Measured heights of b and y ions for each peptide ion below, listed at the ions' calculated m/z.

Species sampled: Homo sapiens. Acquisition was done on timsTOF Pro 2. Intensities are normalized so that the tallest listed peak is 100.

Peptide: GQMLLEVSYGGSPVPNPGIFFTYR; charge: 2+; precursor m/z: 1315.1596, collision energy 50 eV
(338.182, 89) = y2+
(586.298, 100) = y4+
(733.367, 80) = y5+
(771.407, 35) = b7+
(858.439, 61) = b8+
(1000.525, 79) = y8+
(1114.568, 30) = y9+
(1211.621, 52) = y10+
(1222.577, 33) = b12+
(1407.742, 98) = y12+
(1418.698, 33) = b14+
(1494.774, 35) = y13+

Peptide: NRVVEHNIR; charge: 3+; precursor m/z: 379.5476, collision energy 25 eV
(271.151, 56) = b2+
(288.203, 94) = y2+
(368.198, 37) = b6++
(370.220, 19) = b3+
(402.246, 95) = y3+
(425.220, 100) = b7++
(469.288, 71) = b4+
(539.305, 56) = y4+
(598.331, 94) = b5+
(735.390, 98) = b6+

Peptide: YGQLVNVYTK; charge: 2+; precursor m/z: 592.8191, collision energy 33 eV
(349.151, 100) = b3+
(624.335, 38) = y5+
(723.404, 39) = y6+
(774.414, 39) = b7+
(836.488, 15) = y7+
(964.546, 62) = y8+
(1021.568, 15) = y9+

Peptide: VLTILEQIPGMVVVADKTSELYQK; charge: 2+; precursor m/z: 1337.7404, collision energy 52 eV
(767.393, 41) = y6+
(868.441, 100) = y7+
(910.561, 19) = b8+
(1281.668, 59) = y11+
(1294.744, 74) = b12+